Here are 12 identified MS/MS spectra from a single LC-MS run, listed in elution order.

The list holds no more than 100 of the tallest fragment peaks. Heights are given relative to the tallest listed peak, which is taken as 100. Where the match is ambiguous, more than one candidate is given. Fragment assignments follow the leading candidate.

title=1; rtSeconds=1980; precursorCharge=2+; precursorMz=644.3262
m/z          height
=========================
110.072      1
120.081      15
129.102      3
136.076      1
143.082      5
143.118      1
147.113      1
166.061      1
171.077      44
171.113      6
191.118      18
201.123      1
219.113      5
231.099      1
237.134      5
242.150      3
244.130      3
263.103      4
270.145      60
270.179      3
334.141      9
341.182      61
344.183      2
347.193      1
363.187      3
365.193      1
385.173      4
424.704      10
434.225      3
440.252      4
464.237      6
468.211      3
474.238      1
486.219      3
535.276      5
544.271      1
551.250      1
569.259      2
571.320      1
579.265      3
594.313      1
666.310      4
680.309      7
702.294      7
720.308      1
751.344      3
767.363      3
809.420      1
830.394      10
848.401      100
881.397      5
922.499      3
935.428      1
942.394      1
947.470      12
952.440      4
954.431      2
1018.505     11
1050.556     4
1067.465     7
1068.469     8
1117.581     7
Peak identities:
y1	147.113
y3	363.187
y4	464.237
y5	579.265
y6	680.309
y7	751.344
y8	848.401
y8^2	424.704
y9	947.470
y9^2	474.238
y10	1018.505
y11	1117.581
b1	171.077
b2	270.145
b3	341.182
b4	440.252
y1-H2O	129.102
y2-H2O	244.130
y8-H2O	830.394
a1	143.082
a2	242.150
int VA-CO	143.118
int VA	171.113
int VAV	270.179
int PATD	385.173
int PATDT	486.219
Putative peptide: [+42.0106]-QVAVPATDTTDK (confidence 0.99)
From protein: Leucine-rich repeat-containing protein 4 (LRRC4, Q9HBW1); Residues: 503-514; Organism: Homo sapiens
Likely interfering peptide: AFDANTMTSAEK (2+, m/z 643.29): b2 219.113, b3 334.141, y3 347.193, y4 434.225, y5 535.276, y6 666.310, y7 767.363, y9 952.440, y10 1067.465

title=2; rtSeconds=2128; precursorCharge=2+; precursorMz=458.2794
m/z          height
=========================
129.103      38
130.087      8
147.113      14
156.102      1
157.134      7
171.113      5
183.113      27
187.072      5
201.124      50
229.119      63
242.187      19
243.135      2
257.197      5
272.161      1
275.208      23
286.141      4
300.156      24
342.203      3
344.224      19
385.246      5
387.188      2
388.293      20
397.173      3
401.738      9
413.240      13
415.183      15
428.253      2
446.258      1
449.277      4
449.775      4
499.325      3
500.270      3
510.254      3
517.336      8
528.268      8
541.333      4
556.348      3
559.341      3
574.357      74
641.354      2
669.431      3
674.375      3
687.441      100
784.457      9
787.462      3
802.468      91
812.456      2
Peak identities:
y1	147.113
y2	275.208
y3	388.293
y4	517.336
y5	574.357
y6	687.441
y6^2	344.224
y7	802.468
y7^2	401.738
b2	229.119
b3	342.203
b5	528.268
b6	641.354
y1-H2O	129.103
y1-NH3	130.087
y2-H2O	257.197
y4-H2O	499.325
y5-H2O	556.348
y6-H2O	669.431
y7-H2O	784.457
b5-H2O	510.254
a2	201.124
a5	500.270
precursor-H2O^2	449.277
int LG	171.113
int GE	187.072
int LK	242.187
int EL	243.135
int DLG	286.141
int LGE	300.156
int LGEL	413.240
int DLGE	415.183
int GELK	428.253
precursor-H2O^2+i	449.775
Putative peptide: LDLGELKK (confidence 0.90) / LDIGEIKK (confidence 0.10)

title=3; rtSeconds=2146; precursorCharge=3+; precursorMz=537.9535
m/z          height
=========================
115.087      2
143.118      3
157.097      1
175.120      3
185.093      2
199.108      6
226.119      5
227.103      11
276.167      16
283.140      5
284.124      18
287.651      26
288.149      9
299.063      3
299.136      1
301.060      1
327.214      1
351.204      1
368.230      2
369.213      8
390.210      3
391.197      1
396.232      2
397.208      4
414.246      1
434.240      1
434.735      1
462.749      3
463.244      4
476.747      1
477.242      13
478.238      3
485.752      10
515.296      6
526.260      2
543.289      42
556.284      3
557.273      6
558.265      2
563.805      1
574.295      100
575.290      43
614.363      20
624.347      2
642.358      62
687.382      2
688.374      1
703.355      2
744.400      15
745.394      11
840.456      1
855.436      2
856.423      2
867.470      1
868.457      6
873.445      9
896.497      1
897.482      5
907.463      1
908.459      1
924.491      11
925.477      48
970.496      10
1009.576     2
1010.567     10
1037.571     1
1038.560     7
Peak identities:
y1	175.120
y2	276.167
y3	390.210
y4	477.242
y5	574.295
y5^2	287.651
y6	687.382
y7	744.400
y8	873.445
y9	970.496
y9^2	485.752
b3	327.214
b4	414.246
b5	543.289
b6	642.358
b8	868.457
b8^2	434.735
b9	925.477
b9^2	463.244
b10	1038.560
y5-H2O	556.284
y5-NH3	557.273
y8-H2O	855.436
y8-NH3	856.423
y9-H2O^2	476.747
b4-H2O	396.232
b5-NH3	526.260
b6-H2O	624.347
b9-H2O	907.463
a5	515.296
a6	614.363
a8	840.456
a9	897.482
a10	1010.567
int PS-CO	157.097
int PS	185.093
int PQ[+0.9840]-CO	199.108
int PQ[+0.9840]	227.103
int PQ[+0.9840]G	284.124
int PSN	299.136
int PQ[+0.9840]GI	397.208
Putative peptide: RGLSEVPQ[+0.9840]GIPSNTR (confidence 0.99)
From protein: Leucine-rich repeat-containing protein 4 (LRRC4, Q9HBW1); Residues: 64-78; Organism: Homo sapiens

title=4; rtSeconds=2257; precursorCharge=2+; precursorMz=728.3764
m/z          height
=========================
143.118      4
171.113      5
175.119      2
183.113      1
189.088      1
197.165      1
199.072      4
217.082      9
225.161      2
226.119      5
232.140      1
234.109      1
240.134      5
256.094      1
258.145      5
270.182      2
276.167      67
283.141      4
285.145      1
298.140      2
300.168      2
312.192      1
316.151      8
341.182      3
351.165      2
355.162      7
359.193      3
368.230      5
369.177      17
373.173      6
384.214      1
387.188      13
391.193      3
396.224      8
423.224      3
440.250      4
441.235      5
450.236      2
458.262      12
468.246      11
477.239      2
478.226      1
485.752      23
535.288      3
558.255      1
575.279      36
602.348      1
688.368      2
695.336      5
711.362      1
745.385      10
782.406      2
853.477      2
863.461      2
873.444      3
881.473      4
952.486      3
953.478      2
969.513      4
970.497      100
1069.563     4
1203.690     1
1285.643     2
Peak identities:
y1	175.119
y2	276.167
y3	391.193
y4	478.226
y5	575.279
y6	688.368
y7	745.385
y8	873.444
y9	970.497
y9^2	485.752
y10	1069.563
y10^2	535.288
y12	1285.643
b2	171.113
b3	258.145
b4	387.188
b7	711.362
b9	881.473
y5-NH3	558.255
y9-H2O	952.486
y9-NH3	953.478
y9-NH3^2	477.239
b3-H2O	240.134
b4-H2O	369.177
b5-H2O	468.246
b9-H2O	863.461
a2	143.118
a4	359.193
a9	853.477
int SE-CO	189.088
int SE-H2O	199.072
int SE	217.082
int PQ	226.119
int PQG	283.141
int SEV-H2O	298.140
int SEV	316.151
int PQGI	396.224
Putative peptide: GLSEVPQGIPSN[+0.9840]TR (confidence 0.99)
From protein: Leucine-rich repeat-containing protein 4 (LRRC4, Q9HBW1); Residues: 65-78; Organism: Homo sapiens

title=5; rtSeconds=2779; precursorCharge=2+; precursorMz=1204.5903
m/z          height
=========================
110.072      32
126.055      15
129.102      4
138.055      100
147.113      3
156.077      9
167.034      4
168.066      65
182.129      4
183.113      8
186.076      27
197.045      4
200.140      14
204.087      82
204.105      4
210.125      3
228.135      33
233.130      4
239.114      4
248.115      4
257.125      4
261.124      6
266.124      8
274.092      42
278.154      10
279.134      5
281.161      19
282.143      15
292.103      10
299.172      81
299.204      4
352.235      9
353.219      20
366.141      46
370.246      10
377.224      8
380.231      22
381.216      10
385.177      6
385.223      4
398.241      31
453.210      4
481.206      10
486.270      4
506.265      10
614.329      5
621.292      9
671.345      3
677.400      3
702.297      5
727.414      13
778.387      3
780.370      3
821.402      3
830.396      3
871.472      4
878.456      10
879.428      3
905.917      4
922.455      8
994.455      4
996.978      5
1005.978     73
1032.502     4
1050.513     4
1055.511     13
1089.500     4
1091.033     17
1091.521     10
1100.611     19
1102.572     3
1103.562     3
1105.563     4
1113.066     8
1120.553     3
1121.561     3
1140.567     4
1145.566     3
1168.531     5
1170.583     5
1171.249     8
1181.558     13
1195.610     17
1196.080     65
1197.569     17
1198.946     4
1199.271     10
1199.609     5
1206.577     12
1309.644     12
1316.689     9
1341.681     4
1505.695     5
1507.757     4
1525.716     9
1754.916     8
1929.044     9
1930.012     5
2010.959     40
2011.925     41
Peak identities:
y1	147.113
y2	278.154
y3	377.224
y4	506.265
y5	621.292
y7	821.402
y8	922.455
y9	1050.513
y10	1181.558
y11	1309.644
y13	1525.716
y18	2010.959
y18^2	1005.978
y19^2	1055.511
y20^2	1091.033
y21^2	1140.567
b2	228.135
b3	299.172
b4	398.241
y1-H2O	129.102
y2-NH3	261.124
y9-H2O	1032.502
y18-H2O^2	996.978
b2-H2O	210.125
b3-H2O	281.161
b3-NH3	282.143
b4-H2O	380.231
b4-NH3	381.216
a2	200.140
a4	370.246
precursor-NH3^2	1196.080
Putative peptide: QVAVPATDTTDKMQTSLDEVMK (confidence 0.99)
From protein: Leucine-rich repeat-containing protein 4 (LRRC4, Q9HBW1); Residues: 503-524; Organism: Homo sapiens

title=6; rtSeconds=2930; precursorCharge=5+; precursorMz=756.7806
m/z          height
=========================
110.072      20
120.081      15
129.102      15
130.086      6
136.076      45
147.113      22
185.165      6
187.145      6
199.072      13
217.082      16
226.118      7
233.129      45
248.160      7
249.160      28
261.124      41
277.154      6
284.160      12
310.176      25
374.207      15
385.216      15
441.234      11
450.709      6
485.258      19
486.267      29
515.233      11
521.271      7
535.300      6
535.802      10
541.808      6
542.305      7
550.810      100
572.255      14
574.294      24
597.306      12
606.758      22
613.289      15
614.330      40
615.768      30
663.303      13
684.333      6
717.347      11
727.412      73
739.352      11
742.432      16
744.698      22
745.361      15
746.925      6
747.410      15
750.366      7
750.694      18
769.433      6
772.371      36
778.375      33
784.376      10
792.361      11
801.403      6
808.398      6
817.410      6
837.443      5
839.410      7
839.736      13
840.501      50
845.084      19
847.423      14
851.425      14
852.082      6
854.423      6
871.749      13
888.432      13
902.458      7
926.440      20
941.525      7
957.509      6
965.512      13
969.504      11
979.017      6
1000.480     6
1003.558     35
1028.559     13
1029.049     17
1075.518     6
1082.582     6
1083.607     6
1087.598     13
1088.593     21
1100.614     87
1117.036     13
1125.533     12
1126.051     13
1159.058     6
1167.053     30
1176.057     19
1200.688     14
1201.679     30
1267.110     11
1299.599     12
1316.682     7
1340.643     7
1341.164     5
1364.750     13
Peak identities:
y1	147.113
y2	248.160
y3	385.216
y4	486.267
y5	614.330
y6	727.412
y7	840.501
y8	1003.558
y9	1100.614
y9^2	550.810
y11	1316.682
b6	613.289
b8^2	450.709
b9^2	515.233
b10^2	572.255
b11^2	615.768
b17^2	926.440
b21^2	1125.533
b21^3	750.694
b22^2	1176.057
b22^3	784.376
b25^2	1340.643
y1-H2O	129.102
y1-NH3	130.086
y5-NH3	597.306
y9-H2O	1082.582
y9-H2O^2	541.808
y9-NH3^2	542.305
b11-H2O^2	606.758
b12-H2O^2	663.303
b15-H2O^2	792.361
b21-NH3^2	1117.036
b22-H2O^2	1167.053
b24-H2O^2	1267.110
int SE-H2O	199.072
int SE	217.082
int PY-CO	233.129
int YI-CO	249.160
int PY	261.124
int YI	277.154
int PYI	374.207
imm H	110.072
imm Y	136.076
Putative peptide: [+42.0106]-PAHGAHWTENSLGNSLHPTVTTISEPYIIQTHTK (confidence 0.99)
From protein: Leucine-rich repeat-containing protein 4 (LRRC4, Q9HBW1); Residues: 612-645; Organism: Homo sapiens

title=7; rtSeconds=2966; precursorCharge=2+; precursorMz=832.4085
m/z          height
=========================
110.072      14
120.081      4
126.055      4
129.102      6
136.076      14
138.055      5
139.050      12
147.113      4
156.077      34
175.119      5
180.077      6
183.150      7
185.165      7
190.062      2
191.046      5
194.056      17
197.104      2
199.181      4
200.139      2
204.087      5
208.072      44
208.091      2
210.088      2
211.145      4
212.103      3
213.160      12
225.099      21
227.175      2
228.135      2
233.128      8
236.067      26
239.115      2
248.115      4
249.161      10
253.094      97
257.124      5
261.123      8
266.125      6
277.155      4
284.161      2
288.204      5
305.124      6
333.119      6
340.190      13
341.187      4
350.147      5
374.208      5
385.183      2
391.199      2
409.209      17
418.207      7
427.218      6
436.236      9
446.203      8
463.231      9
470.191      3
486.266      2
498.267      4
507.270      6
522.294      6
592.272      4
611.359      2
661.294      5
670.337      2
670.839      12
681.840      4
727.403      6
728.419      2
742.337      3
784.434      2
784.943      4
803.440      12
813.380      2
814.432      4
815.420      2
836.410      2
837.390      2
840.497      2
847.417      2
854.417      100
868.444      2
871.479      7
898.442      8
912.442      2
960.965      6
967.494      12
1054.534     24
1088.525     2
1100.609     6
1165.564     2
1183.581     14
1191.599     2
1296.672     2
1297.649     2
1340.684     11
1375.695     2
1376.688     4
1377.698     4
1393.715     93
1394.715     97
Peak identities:
y1	175.119
y3	436.236
y4	507.270
y5	670.337
y7	854.417
y8	967.494
y9	1054.534
y10	1183.581
y11	1296.672
y12	1393.715
y7-H2O	836.410
y7-NH3	837.390
y10-H2O	1165.564
y12-H2O	1375.695
y12-NH3	1376.688
b2-H2O	253.094
b3-H2O	350.147
b4-H2O	463.231
b5-H2O	592.272
int PI-CO	183.150
int PI	211.145
int NP	212.103
int PIE	340.190
int PIES	427.218
imm F	120.081
imm Y	136.076
y12-NH3+i	1377.698
y12+i	1394.715
Putative peptide: [+42.0106]-NNPIESIPSYAFNR (confidence 0.99)

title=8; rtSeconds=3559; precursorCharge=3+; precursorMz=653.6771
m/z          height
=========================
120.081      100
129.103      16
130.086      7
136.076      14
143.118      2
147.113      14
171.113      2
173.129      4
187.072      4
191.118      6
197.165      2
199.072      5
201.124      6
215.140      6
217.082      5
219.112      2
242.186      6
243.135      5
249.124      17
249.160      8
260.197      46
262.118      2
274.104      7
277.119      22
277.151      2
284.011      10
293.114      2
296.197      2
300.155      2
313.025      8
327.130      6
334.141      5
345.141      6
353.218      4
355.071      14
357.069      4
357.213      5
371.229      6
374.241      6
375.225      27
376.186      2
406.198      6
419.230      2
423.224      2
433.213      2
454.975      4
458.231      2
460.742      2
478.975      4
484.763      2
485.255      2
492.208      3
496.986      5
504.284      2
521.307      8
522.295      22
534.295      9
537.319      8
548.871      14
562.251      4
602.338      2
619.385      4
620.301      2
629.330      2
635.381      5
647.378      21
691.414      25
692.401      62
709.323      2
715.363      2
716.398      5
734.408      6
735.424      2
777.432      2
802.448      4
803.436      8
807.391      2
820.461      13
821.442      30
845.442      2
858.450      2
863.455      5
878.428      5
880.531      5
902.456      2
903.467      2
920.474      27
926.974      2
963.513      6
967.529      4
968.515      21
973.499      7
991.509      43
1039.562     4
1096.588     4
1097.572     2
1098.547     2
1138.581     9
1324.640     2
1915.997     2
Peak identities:
y1	147.113
y2	260.197
y3	375.225
y4	522.295
y5	635.381
y6	692.401
y7	821.442
y8	968.515
y8^2	484.763
y9	1039.562
b2	242.186
b3	371.229
b4	534.295
b5	647.378
b6	734.408
b7	863.455
b8	920.474
b8^2	460.742
b9	991.509
b10	1138.581
b12	1324.640
y1-H2O	129.103
y1-NH3	130.086
y3-H2O	357.213
y4-H2O	504.284
y7-H2O	803.436
b3-H2O	353.218
b6-H2O	716.398
b7-H2O	845.442
b7-H2O^2	423.224
b8-H2O	902.456
b9-H2O	973.499
a5	619.385
a9	963.513
int GL-CO	143.118
int GL	171.113
int IS-CO	173.129
int EG	187.072
int AF-CO	191.118
int SE-H2O	199.072
int IS	201.124
int LE-CO	215.140
int SE	217.082
int AF	219.112
int LE	243.135
int FE-CO	249.124
int SEG	274.104
int FE	277.119
int EY	293.114
int EGL	300.155
int FEG	334.141
int SEGA	345.141
int LFN[+0.9840]	376.186
int LEY	406.198
imm F	120.081
imm Y	136.076
b8-H2O+i	903.467
Putative peptide: KLEYISEGAFEGLFN[+0.9840]LK (confidence 0.99)
From protein: Leucine-rich repeat-containing protein 4 (LRRC4, Q9HBW1); Residues: 183-199; Organism: Homo sapiens

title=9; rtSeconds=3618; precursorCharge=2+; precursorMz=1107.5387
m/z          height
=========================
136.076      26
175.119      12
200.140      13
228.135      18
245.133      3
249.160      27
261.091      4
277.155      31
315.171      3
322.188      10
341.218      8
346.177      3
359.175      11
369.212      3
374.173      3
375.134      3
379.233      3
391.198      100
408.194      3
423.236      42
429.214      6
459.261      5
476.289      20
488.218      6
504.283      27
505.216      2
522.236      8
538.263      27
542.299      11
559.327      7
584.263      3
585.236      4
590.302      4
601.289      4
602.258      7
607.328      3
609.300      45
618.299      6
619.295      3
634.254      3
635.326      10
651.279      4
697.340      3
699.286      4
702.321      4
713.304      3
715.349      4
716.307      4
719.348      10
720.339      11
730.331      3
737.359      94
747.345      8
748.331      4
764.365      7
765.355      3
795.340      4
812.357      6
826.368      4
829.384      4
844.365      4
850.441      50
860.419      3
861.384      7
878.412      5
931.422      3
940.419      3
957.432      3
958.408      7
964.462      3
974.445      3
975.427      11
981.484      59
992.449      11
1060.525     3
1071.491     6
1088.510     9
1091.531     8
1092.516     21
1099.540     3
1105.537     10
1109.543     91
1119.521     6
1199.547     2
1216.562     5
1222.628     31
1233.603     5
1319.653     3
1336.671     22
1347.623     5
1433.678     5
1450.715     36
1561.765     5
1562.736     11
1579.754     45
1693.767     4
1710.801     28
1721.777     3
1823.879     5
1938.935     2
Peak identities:
y1	175.119
y2	322.188
y3	423.236
y4	538.263
y5	609.300
y6	737.359
y7	850.441
y8	981.484
y9	1109.543
y10	1222.628
y11	1336.671
y12	1450.715
y13	1579.754
y14	1710.801
y15	1823.879
b2	277.155
b3	391.198
b4	504.283
b5	635.326
b6	764.365
b7	878.412
b8	992.449
b9	1105.537
b10	1233.603
y6-H2O	719.348
y6-NH3	720.339
y8-NH3	964.462
y9-H2O	1091.531
y9-NH3	1092.516
y11-NH3	1319.653
y12-NH3	1433.678
y13-NH3	1562.736
y14-NH3	1693.767
b3-NH3	374.173
b5-NH3	618.299
b6-NH3	747.345
b7-NH3	861.384
b8-H2O	974.445
b8-NH3	975.427
b9-NH3	1088.510
b10-NH3	1216.562
a2	249.160
a4	476.289
a5	607.328
int LN-CO	200.140
int LN	228.135
int LM	245.133
int ME	261.091
int LNL	341.218
int NLM	359.175
int MEN	375.134
int NLME	488.218
imm Y	136.076
Putative peptide: YLNLMENNIQMIQADTFR (confidence 0.99)
From protein: Leucine-rich repeat-containing protein 4 (LRRC4, Q9HBW1); Residues: 79-96; Organism: Homo sapiens

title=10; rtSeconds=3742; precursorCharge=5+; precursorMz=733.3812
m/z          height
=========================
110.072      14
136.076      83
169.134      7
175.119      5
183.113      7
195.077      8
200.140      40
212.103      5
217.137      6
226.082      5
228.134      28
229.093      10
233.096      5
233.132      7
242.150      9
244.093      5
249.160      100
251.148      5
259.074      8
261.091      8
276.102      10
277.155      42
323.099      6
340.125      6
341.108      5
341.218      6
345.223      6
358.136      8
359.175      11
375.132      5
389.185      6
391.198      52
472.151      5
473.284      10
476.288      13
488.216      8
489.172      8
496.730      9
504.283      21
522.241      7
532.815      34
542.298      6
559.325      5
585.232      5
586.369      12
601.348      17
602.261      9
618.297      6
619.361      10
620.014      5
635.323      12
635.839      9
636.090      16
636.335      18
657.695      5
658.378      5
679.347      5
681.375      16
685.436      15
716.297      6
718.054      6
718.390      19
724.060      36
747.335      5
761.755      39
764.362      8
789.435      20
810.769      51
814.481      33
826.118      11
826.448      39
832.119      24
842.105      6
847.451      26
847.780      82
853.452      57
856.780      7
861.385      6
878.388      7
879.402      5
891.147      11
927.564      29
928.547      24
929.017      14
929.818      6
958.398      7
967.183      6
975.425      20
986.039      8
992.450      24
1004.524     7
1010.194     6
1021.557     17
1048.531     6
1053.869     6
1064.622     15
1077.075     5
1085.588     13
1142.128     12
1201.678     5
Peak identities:
y1	175.119
y3	345.223
y4	473.284
y5	586.369
y6	685.436
y7	814.481
y8	927.564
y9	1064.622
y9^2	532.815
y10	1201.678
y10^2	601.348
y16^2	986.039
y16^3	657.695
y17^2	1021.557
y17^3	681.375
y18^2	1085.588
y18^3	724.060
y19^2	1142.128
y19^3	761.755
y20^3	810.769
y21^3	853.452
y22^3	891.147
y24^3	967.183
y25^3	1010.194
y26^3	1053.869
b2	277.155
b3	391.198
b4	504.283
b5	635.323
b6	764.362
b8	992.450
y18-NH3^2	1077.075
b5-NH3	618.297
b6-NH3	747.335
b7-NH3	861.385
b8-NH3	975.425
a2	249.160
a4	476.288
int LN-CO	200.140
int EN-H2O	226.082
int LN	228.134
int NN	229.093
int ME-CO	233.096
int IQ	242.150
int EN	244.093
int HL	251.148
int ME	261.091
int QM[+15.9949]	276.102
int ENN-H2O	340.125
int LNL	341.218
int ENN	358.136
int NLM	359.175
int MEN	375.132
int IQM[+15.9949]	389.185
int NLME	488.216
imm H	110.072
imm Y	136.076
Putative peptide: YLNLMENNIQM[+15.9949]IQADTFRHLHHLEVLQLGR (confidence 0.99)
From protein: Leucine-rich repeat-containing protein 4 (LRRC4, Q9HBW1); Residues: 79-108; Organism: Homo sapiens

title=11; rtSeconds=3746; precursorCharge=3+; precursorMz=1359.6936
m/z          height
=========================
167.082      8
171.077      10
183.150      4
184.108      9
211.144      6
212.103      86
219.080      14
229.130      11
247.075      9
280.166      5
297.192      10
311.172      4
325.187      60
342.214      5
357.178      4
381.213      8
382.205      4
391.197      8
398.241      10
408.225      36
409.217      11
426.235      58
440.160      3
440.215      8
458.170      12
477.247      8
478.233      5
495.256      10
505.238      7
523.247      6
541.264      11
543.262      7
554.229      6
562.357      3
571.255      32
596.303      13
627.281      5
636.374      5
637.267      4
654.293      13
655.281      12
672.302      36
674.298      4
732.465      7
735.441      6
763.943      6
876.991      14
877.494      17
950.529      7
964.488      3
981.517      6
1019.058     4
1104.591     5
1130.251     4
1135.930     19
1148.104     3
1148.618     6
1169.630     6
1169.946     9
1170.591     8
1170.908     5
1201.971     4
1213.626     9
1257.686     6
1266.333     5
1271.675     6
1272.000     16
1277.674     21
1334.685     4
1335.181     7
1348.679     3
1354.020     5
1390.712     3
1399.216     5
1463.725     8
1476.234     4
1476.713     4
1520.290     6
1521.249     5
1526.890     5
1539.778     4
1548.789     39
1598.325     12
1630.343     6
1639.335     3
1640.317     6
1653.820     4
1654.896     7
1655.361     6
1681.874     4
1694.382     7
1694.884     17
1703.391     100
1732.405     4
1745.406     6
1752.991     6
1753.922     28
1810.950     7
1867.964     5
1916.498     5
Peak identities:
y5	562.357
y7	732.465
y12	1257.686
y14	1526.890
y14^2	763.943
y16	1752.991
y16^2	876.991
y17^2	950.529
y18^2	1019.058
y20^2	1104.591
y21^2	1148.104
y22^2	1213.626
y24^2	1334.685
y25^2	1399.216
y26^2	1463.725
y27^2	1520.290
y28^2	1548.789
y29^2	1598.325
y31^2	1703.391
y32^2	1753.922
y35^3	1277.674
b2	247.075
b4	458.170
b5	571.255
b6	672.302
b9	981.517
y25-NH3^2	1390.712
y28-H2O^2	1539.778
y31-H2O^2	1694.382
y31-NH3^2	1694.884
y32-NH3^2	1745.406
b4-H2O	440.160
b5-NH3	554.229
b6-H2O	654.293
b6-NH3	655.281
b9-NH3	964.488
a2	219.080
a5	543.262
precursor-NH3^3	1354.020
int PL-CO	183.150
int PN-CO	184.108
int PL	211.144
int PN	212.103
int PNL	325.187
int PNLT	426.235
int PNLTPL	636.374
y16^2+i	877.494
y24^2+i	1335.181
Putative peptide: DMPNLTPLVGLEELEMSGNHFPEIRPGSFHGLSSLKK (confidence 0.99)
From protein: Leucine-rich repeat-containing protein 4 (LRRC4, Q9HBW1); Residues: 210-246; Organism: Homo sapiens

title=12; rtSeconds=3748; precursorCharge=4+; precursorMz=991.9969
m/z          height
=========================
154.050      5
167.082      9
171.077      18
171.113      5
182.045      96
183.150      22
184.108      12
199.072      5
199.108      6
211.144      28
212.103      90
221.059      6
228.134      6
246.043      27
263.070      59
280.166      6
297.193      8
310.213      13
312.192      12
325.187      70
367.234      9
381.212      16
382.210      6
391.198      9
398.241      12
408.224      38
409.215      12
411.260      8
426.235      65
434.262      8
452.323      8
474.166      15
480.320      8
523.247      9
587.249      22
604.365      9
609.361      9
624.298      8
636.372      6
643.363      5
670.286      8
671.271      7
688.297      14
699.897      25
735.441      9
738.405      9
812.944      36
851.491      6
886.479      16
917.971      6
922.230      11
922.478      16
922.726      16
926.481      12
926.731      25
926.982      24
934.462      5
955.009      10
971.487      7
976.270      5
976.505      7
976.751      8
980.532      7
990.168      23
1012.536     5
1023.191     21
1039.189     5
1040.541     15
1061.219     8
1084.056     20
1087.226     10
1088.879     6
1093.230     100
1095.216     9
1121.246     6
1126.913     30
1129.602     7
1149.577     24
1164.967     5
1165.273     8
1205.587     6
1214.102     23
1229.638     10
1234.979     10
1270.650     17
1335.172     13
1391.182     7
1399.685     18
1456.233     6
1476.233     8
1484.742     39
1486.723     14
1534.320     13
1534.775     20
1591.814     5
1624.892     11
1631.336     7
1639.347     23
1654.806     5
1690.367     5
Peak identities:
y4	434.262
y6	604.365
y11	1129.602
y13^2	699.897
y15	1624.892
y15^2	812.944
y16^2	886.479
y17^2	955.009
y19^2	1040.541
y20^2	1084.056
y21^2	1149.577
y22^2	1214.102
y23^2	1270.650
y24^2	1335.172
y25^2	1399.685
y26^2	1456.233
y27^2	1484.742
y27^3	990.168
y28^3	1023.191
y30^2	1639.347
y30^3	1093.230
y31^3	1126.913
y34^3	1234.979
y34^4	926.481
b2	263.070
b4	474.166
b5	587.249
b6	688.297
y22-NH3^2	1205.587
y25-NH3^2	1391.182
y27-NH3^2	1476.233
b2-CH4SO	199.072
b6-CH4SO	624.298
b6-H2O	670.286
b6-NH3	671.271
b27-H2O^2	1486.723
int GL	171.113
int PL-CO	183.150
int PN-CO	184.108
int TP	199.108
int PL	211.144
int PN	212.103
int NL	228.134
int PLV	310.213
int LTP	312.192
int PNL	325.187
int PLVG	367.234
int TPLV	411.260
int PNLT	426.235
int PLVGL	480.320
int PLVGLE	609.361
int PNLTPL	636.372
y34^4+i	926.731
y34^4+2i	926.982
Putative peptide: DM[+15.9949]PNLTPLVGLEELEMSGNHFPEIRPGSFHGLSSLK (confidence 0.99)
From protein: Leucine-rich repeat-containing protein 4 (LRRC4, Q9HBW1); Residues: 210-245; Organism: Homo sapiens

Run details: Species sampled: Homo sapiens. Digestion of the proteins employed trypsin. Peptides were fragmented with HCD.